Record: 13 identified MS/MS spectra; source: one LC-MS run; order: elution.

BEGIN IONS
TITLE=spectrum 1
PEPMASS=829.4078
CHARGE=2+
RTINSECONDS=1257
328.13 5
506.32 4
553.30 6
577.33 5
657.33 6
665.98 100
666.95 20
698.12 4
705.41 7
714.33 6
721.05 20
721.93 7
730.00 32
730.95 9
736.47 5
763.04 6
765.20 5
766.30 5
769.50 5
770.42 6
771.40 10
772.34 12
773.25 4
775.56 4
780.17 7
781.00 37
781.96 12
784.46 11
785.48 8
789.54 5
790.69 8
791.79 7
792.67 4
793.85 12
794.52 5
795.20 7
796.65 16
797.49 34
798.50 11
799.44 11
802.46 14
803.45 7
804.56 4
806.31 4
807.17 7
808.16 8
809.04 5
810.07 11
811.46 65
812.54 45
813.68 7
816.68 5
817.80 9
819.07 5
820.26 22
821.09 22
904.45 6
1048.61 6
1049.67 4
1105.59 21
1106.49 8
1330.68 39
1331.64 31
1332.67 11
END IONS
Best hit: AQQPGAGGSAQQAAM(+15.99)LR (99%)
Identified fragments:
- 328.13: b3
- 506.32: y4
- 553.30: b6
- 577.33: y5
- 665.98: y14(2+)
- 705.41: y6
- 721.05: y15-H2O(2+)
- 730.00: y15(2+)
- 736.47: b9-H2O
- 793.85: y16(2+)
- 820.26: precursor-H2O(2+)
- 904.45: y8
- 1048.61: y10
- 1049.67: y10 iso1
- 1105.59: y11
- 1106.49: y11 iso1
- 1330.68: y14
- 1331.64: y14 iso1

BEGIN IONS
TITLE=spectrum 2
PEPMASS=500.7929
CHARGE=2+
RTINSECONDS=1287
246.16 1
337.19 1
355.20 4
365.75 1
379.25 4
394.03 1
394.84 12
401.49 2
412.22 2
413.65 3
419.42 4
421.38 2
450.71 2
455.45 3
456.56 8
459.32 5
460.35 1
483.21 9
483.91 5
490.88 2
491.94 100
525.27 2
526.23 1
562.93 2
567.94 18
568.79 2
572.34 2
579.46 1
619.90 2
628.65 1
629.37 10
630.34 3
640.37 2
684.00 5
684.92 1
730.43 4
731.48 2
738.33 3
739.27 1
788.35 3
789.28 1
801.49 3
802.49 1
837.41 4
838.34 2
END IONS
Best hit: QAATGLNVVK (99%)
Identified fragments:
- 355.20: b4-NH3
- 401.49: y8(2+)
- 459.32: y4
- 460.35: y4 iso1
- 491.94: precursor-H2O(2+)
- 525.27: b6-NH3
- 629.37: y6
- 630.34: y6 iso1
- 730.43: y7
- 731.48: y7 iso1
- 738.33: b8-NH3
- 739.27: b8-NH3 iso1
- 801.49: y8
- 802.49: y8 iso1
- 837.41: b9-NH3
- 838.34: b9-NH3 iso1

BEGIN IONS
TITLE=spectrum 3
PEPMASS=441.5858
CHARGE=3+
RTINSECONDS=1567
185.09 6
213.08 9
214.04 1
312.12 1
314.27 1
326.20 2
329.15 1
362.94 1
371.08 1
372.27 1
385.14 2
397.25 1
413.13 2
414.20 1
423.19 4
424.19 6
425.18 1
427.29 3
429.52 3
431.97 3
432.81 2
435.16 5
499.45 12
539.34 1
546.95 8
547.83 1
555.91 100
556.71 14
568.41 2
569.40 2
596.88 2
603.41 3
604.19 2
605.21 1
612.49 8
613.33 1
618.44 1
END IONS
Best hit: VLLTGDGVNAHVK (99%)
Identified fragments:
- 185.09: a2
- 213.08: b2
- 427.29: b4
- 435.16: b9(2+)
- 499.45: y10(2+)
- 546.95: y11-H2O(2+)
- 555.91: y11(2+)
- 568.41: y5
- 603.41: y12-H2O(2+)
- 612.49: y12(2+)

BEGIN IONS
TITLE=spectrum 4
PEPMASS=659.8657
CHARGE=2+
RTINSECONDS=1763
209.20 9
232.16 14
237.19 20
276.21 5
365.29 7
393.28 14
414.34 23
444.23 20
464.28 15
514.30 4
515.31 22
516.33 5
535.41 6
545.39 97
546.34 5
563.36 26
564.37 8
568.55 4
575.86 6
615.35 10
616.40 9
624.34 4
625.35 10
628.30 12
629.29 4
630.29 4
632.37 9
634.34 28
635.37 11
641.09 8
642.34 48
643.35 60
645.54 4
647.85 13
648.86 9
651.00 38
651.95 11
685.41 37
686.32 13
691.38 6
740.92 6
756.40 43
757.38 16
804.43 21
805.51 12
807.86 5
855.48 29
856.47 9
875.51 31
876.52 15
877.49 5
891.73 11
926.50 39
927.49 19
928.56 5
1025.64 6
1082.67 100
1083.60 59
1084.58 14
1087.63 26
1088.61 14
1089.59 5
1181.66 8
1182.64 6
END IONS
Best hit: HVGVAVAGLAPDGR (99%)
Identified fragments:
- 209.20: a2
- 232.16: y2
- 237.19: b2
- 276.21: b3-H2O
- 365.29: a4
- 393.28: b4
- 444.23: y4
- 464.28: b5
- 515.31: y5
- 516.33: y5 iso1
- 535.41: a6
- 545.39: b6-H2O
- 563.36: b6
- 564.37: b6 iso1
- 628.30: y6
- 629.29: y6 iso1
- 634.34: b7
- 635.37: b7 iso1
- 651.00: precursor-H2O(2+)
- 685.41: y7
- 686.32: y7 iso1
- 691.38: b8
- 756.40: y8
- 757.38: y8 iso1
- 804.43: b9
- 805.51: b9 iso1
- 855.48: y9
- 856.47: y9 iso1
- 875.51: b10
- 876.52: b10 iso1
- 926.50: y10
- 927.49: y10 iso1
- 1025.64: y11
- 1082.67: y12
- 1083.60: y12 iso1
- 1087.63: b12
- 1088.61: b12 iso1
- 1181.66: y13
- 1182.64: y13 iso1

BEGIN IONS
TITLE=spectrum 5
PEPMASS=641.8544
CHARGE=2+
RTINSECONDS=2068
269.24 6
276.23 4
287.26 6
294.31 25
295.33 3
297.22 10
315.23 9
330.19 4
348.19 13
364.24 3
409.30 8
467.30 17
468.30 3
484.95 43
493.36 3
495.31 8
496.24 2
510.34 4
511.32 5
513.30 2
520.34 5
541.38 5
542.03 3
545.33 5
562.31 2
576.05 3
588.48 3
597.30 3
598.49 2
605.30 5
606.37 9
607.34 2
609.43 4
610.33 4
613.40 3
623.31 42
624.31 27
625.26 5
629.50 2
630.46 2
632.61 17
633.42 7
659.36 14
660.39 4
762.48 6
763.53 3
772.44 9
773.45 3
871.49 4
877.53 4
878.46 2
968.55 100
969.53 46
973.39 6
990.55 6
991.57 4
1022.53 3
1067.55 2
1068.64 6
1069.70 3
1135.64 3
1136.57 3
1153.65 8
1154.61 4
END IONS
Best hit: GGSLPVINPATEK (99%)
Identified fragments:
- 276.23: y2
- 287.26: a4
- 297.22: b4-H2O
- 315.23: b4
- 330.19: y6(2+)
- 484.95: y9(2+)
- 493.36: b6-H2O
- 511.32: b6
- 541.38: y10(2+)
- 545.33: y5
- 606.37: b7-H2O
- 607.34: b7-H2O iso1
- 613.40: y12(2+)
- 659.36: y6
- 660.39: y6 iso1
- 772.44: y7
- 773.45: y7 iso1
- 871.49: y8
- 968.55: y9
- 969.53: y9 iso1
- 990.55: b11-NH3
- 991.57: b11-NH3 iso1
- 1136.57: b12

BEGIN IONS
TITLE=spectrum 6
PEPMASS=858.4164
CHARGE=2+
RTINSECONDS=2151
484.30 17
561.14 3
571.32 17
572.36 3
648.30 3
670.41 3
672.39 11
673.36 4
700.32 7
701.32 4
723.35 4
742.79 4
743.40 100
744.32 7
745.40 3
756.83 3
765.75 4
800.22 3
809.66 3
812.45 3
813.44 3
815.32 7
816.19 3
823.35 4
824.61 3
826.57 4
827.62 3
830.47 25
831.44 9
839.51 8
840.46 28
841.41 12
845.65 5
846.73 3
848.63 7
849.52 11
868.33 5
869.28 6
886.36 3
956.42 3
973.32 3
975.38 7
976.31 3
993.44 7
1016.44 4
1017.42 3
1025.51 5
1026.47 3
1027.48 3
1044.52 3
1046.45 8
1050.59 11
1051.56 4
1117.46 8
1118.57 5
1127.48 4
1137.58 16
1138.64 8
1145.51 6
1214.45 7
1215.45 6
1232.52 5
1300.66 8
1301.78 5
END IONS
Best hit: ANTEYSGYSATSPVIR (99%)
Identified fragments:
- 484.30: y4
- 561.14: b5-H2O
- 571.32: y5
- 572.36: y5 iso1
- 648.30: b6-H2O
- 672.39: y6
- 673.36: y6 iso1
- 723.35: b7
- 743.40: y7
- 744.32: y7 iso1
- 812.45: y8-H2O
- 813.44: y8-NH3
- 830.47: y8
- 831.44: y8 iso1
- 849.52: precursor-H2O(2+)
- 868.33: b8-H2O
- 869.28: b8-NH3
- 886.36: b8
- 956.42: b9-NH3
- 973.32: b9
- 993.44: y9
- 1016.44: a10
- 1027.48: b10-NH3
- 1044.52: b10
- 1050.59: y10
- 1051.56: y10 iso1
- 1117.46: a11
- 1127.48: b11-H2O
- 1137.58: y11
- 1138.64: y11 iso1
- 1145.51: b11
- 1214.45: b12-H2O
- 1232.52: b12
- 1300.66: y12
- 1301.78: y12 iso1

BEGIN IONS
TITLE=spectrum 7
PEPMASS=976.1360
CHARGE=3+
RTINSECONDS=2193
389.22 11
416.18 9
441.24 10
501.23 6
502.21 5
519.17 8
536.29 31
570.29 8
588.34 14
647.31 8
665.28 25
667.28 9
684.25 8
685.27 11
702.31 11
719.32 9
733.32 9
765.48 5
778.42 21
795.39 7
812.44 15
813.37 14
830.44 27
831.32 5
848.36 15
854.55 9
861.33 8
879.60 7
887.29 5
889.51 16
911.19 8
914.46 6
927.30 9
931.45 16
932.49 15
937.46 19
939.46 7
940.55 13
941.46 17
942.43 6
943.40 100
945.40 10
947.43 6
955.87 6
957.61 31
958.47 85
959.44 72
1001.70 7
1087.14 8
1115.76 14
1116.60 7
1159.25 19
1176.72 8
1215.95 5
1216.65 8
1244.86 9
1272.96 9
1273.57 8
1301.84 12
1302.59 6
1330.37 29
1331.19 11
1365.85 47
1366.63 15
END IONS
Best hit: VPAGGGGNSGGNSGGSGSAAQMSNPVFPVRPR (90%)
Identified fragments:
- 830.44: y26(3+)
- 887.29: y29(3+)
- 914.46: b23-H2O(2+)
- 943.40: y31(3+)
- 958.47: y19(2+)
- 1001.70: y20(2+)
- 1087.14: y22(2+)
- 1115.76: y23(2+)
- 1159.25: y24(2+)
- 1215.95: y25(2+)
- 1244.86: y26(2+)
- 1272.96: y27(2+)
- 1301.84: y28(2+)
- 1330.37: y29(2+)
- 1365.85: y30(2+)

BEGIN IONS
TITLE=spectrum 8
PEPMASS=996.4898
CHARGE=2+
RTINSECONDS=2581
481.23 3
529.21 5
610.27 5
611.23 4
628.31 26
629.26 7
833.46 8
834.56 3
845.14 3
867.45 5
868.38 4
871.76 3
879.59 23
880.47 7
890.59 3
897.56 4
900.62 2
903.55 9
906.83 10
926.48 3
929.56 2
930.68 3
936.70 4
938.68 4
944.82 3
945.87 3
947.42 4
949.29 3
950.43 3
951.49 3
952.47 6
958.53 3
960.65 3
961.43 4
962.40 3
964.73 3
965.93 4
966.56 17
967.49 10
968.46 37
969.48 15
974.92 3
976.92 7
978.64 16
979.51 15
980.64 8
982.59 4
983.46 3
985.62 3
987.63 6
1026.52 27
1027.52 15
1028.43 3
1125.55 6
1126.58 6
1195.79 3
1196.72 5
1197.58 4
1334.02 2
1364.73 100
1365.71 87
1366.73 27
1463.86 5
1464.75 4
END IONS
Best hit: AEEQAVPAAVPQAADAYYK (90%)
Identified fragments:
- 529.21: b5
- 610.27: b6-H2O
- 628.31: b6
- 629.26: b6 iso1
- 867.45: b9
- 929.56: y8
- 966.56: b10
- 967.49: b10 iso1
- 987.63: precursor-H2O(2+)
- 1026.52: y9
- 1027.52: y9 iso1
- 1125.55: y10
- 1196.72: y11
- 1197.58: y11 iso1
- 1364.73: y13
- 1365.71: y13 iso1
- 1463.86: y14
- 1464.75: y14 iso1

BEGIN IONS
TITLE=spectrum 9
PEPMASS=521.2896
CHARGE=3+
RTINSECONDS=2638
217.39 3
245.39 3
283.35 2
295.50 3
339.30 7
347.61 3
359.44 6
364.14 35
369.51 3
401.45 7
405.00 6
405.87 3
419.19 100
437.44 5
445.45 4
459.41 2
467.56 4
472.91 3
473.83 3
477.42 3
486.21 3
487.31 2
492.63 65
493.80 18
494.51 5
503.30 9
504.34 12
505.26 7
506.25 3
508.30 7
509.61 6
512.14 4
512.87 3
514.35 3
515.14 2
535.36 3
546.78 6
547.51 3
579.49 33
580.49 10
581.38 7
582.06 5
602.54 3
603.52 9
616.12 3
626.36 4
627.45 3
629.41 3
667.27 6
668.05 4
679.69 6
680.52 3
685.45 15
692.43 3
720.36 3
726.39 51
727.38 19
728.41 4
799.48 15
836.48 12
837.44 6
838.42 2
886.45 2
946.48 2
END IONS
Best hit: LRVPLPC(+57.02)PDLPER (99%)
Identified fragments:
- 364.14: y6(2+)
- 419.19: b7(2+)
- 492.63: y8(2+)
- 514.35: y4
- 579.49: b5
- 580.49: b5 iso1
- 629.41: y5
- 685.45: b12-H2O(2+)
- 726.39: y6
- 727.38: y6 iso1
- 836.48: b7
- 837.44: b7 iso1
- 886.45: y7

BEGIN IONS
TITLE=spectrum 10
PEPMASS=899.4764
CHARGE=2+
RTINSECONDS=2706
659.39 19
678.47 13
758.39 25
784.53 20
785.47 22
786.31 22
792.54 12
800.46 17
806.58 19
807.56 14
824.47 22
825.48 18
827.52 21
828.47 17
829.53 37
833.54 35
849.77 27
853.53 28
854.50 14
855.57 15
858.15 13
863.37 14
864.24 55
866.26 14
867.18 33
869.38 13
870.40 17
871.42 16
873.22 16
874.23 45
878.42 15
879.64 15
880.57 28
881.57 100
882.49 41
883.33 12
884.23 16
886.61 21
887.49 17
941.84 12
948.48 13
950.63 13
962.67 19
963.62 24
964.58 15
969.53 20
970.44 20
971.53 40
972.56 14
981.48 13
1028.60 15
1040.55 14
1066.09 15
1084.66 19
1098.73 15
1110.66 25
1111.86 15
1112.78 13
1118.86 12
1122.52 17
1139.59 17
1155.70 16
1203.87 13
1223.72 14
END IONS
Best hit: VSQEQAALAAAVQQANAK (90%)
Identified fragments:
- 659.39: y6
- 758.39: y7
- 806.58: y16(2+)
- 827.52: b8
- 829.53: y8
- 969.53: b10
- 971.53: y10
- 972.56: y10 iso1
- 1040.55: b11
- 1084.66: y11
- 1139.59: b12
- 1155.70: y12

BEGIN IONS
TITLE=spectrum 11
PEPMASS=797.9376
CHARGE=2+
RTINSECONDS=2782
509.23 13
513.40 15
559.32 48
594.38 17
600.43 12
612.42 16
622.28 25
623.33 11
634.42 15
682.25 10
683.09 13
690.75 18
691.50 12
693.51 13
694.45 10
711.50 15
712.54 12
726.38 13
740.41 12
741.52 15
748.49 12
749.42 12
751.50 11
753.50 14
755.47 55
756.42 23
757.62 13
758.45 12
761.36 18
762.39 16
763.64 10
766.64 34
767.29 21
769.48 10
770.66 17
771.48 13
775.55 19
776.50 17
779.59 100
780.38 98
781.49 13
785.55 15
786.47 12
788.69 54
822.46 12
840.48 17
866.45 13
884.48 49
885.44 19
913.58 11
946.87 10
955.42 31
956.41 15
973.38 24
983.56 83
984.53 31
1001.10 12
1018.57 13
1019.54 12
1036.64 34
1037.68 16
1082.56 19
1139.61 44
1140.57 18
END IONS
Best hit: LTLQGVVEPVPEADK (99%)
Identified fragments:
- 513.40: b5
- 559.32: y5
- 594.38: b6-H2O
- 612.42: b6
- 634.42: y12(2+)
- 693.51: b7-H2O
- 711.50: b7
- 741.52: y14(2+)
- 755.47: y7
- 756.42: y7 iso1
- 788.69: precursor-H2O(2+)
- 822.46: b8-H2O
- 840.48: b8
- 866.45: y8-H2O
- 884.48: y8
- 885.44: y8 iso1
- 983.56: y9
- 984.53: y9 iso1
- 1036.64: b10
- 1037.68: b10 iso1
- 1082.56: y10
- 1139.61: y11
- 1140.57: y11 iso1

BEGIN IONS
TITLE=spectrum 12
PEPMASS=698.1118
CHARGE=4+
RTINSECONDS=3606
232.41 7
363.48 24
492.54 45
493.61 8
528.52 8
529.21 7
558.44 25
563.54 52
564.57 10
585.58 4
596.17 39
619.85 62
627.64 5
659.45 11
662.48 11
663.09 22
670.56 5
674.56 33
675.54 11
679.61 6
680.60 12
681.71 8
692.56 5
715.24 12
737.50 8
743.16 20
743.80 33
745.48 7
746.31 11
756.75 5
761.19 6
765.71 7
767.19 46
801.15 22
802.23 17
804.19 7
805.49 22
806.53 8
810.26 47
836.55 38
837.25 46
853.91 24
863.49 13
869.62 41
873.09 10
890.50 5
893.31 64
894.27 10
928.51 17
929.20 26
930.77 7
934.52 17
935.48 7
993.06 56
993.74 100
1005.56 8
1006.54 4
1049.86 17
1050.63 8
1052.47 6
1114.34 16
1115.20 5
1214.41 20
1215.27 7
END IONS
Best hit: KALDSETLDKDVLTAALAELEAEMGR (99%)
Identified fragments:
- 232.41: y2
- 363.48: y3
- 492.54: y4
- 493.61: y4 iso1
- 558.44: b16(3+)
- 563.54: y5
- 564.57: y5 iso1
- 627.64: b6-NH3
- 692.56: y6
- 715.24: b13(2+)
- 745.48: b7
- 756.75: b14-H2O(2+)
- 765.71: b14(2+)
- 767.19: b22(3+)
- 801.15: b15(2+)
- 805.49: y7
- 806.53: y7 iso1
- 836.55: b16(2+)
- 853.91: b24(3+)
- 893.31: b17(2+)
- 934.52: y8
- 935.48: y8 iso1
- 993.06: b19(2+)
- 1005.56: y9
- 1006.54: y9 iso1
- 1049.86: b20(2+)
- 1114.34: b21(2+)
- 1214.41: b23(2+)

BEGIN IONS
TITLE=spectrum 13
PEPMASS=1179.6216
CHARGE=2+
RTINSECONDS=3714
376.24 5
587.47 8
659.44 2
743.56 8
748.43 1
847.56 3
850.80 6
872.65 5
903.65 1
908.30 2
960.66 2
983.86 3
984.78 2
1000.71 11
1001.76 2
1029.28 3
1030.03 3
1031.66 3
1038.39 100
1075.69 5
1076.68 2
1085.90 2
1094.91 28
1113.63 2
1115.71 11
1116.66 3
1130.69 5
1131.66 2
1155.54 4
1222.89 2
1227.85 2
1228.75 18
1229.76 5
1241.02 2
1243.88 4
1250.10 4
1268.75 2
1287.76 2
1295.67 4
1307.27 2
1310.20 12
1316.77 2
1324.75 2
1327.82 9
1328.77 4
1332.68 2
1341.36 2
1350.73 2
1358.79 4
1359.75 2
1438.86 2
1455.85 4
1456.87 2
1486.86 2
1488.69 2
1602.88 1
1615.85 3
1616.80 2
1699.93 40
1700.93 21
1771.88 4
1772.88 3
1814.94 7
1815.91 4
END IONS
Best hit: GILPYDPFQVLDQEGVGELIR (99%)
Identified fragments:
- 587.47: y5
- 659.44: b6
- 743.56: y7
- 872.65: y8
- 903.65: b8
- 1000.71: y9
- 1001.76: y9 iso1
- 1031.66: b9
- 1038.39: y18(2+)
- 1094.91: y19(2+)
- 1113.63: b10-NH3
- 1115.71: y10
- 1116.66: y10 iso1
- 1130.69: b10
- 1131.66: b10 iso1
- 1228.75: y11
- 1229.76: y11 iso1
- 1243.88: b11
- 1327.82: y12
- 1328.77: y12 iso1
- 1358.79: b12
- 1359.75: b12 iso1
- 1438.86: y13-NH3
- 1455.85: y13
- 1456.87: y13 iso1
- 1486.86: b13
- 1615.85: b14
- 1616.80: b14 iso1
- 1699.93: y15
- 1700.93: y15 iso1
- 1771.88: b16
- 1772.88: b16 iso1
- 1814.94: y16
- 1815.91: y16 iso1

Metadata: Sample source (organism): Chlamydomonas reinhardtii. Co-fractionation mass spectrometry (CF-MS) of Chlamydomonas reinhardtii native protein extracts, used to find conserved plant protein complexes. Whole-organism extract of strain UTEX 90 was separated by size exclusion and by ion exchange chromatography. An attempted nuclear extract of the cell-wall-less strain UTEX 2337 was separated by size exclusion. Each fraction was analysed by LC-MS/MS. Experimental condition: run type: fraction series; material: whole cells; fraction: 50. Peptides were produced with trypsin as the protease. Ions fragmented via CID. Low-resolution MS/MS; allow 0.5 m/z on fragment masses.